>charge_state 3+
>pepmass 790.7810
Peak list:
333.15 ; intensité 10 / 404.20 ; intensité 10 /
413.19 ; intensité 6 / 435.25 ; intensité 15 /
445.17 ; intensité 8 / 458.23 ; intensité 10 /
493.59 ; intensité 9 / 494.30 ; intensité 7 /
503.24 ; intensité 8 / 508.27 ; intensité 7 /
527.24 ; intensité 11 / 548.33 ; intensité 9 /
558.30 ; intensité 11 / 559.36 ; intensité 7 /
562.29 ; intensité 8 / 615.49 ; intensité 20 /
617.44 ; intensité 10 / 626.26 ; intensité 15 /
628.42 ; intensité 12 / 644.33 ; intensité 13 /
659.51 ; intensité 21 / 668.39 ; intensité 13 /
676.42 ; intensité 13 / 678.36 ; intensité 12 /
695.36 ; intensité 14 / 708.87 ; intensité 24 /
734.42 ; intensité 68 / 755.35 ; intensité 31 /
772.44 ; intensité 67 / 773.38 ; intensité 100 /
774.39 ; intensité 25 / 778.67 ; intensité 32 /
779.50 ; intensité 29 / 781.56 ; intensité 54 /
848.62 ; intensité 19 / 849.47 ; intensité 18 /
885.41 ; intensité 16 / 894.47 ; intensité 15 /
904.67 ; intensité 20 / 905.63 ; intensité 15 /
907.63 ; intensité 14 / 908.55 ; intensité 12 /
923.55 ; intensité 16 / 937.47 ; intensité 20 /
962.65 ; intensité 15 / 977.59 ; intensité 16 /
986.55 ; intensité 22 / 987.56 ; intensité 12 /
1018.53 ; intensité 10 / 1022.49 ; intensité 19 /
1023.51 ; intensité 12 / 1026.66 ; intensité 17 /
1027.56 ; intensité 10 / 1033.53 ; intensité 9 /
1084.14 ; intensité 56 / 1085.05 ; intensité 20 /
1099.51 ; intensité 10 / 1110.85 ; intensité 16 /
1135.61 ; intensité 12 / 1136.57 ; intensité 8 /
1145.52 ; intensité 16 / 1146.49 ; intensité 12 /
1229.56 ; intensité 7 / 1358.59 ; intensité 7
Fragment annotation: 508.27 = y4; 558.30 = b10²⁺; 562.29 = b5; 628.42 = y11²⁺; 678.36 = y12²⁺; 734.42 = y6; 848.62 = y15²⁺; 885.41 = b8-H2O; 962.65 = y17²⁺; 986.55 = y8; 987.56 = y8 iso1; 1026.66 = y18²⁺; 1084.14 = y19²⁺; 1099.51 = y9
Candidate peptides:
- AK(+4)DQDILDLVGVLHDPETLLR(+6) - near certain
Molecular formula: C98[13C]6H170[2H]4N28O34
Monoisotopic mass: 2369.3200 Da
Precursor error: +0.5 ppm
Cleavages seen: 11 of 20
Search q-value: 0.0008
Organism: Homo sapiens
Measured neutral mass: 2369.321 Da
Stretches of unproven order: A1-K2, L7-L9, G11-V12, H14-D15, P16-E17, T18-R21

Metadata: The sample was obtained from Homo sapiens. Conditions of this sample: strain: 293T; material: cell lysate; extract: streptavidin affinity purification. Proteins were subjected to digestion with trypsin. The mass spectrometer used for acquisition was LTQ Orbitrap Velos. Fragments were measured at unit resolution, so match them within 0.5 m/z.